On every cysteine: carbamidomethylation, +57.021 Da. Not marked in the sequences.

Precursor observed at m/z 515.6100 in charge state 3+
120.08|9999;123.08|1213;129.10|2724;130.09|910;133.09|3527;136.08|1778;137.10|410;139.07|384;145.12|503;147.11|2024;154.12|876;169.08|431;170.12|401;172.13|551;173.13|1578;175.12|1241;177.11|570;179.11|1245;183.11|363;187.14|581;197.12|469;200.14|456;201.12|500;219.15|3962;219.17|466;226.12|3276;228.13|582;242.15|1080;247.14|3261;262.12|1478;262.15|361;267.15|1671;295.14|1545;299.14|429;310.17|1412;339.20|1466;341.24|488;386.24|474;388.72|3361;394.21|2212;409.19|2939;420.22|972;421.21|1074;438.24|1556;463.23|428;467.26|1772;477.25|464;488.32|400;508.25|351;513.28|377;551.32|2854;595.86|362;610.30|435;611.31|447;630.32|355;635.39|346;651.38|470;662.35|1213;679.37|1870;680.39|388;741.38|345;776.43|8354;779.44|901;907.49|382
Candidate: FVFFN[+0.9840]IPQIQYK
How sure: highly likely, 90%
Also possible: FVFFNIPQIQYK isolated at M+1 - less likely, 5%
Deamidation and a 13C precursor both add about 1 Da.
Chemical formula: C78H109N15O18 | Cleavages seen: 8 of 11 | Protein's organism: Homo sapiens | Stretches of unproven order: F1-V2, F4-I6
Annotated peaks (top candidate): immonium F (120.08), y1-H2O (129.10), y1-NH3 (130.09), immonium Y (136.08), y1 (147.11), a2 (219.15), int(PQ) (226.12), int(QI) (242.15), b2 (247.14), int(FF-CO) (267.15), int(FF) (295.14), y2 (310.17), int(IPQ) (339.20), y6++ (388.72), b3 (394.21), y3-H2O (420.22), y3-NH3 (421.21), y3 (438.24), int(PQIQ) (467.26), y4 (551.32), int(PQIQY) (630.32), y5-NH3 (662.35), y5 (679.37), y6 (776.43)

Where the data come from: Origin (species): Homo sapiens. Proteins were digested with trypsin. The spectra were recorded with HCD fragmentation.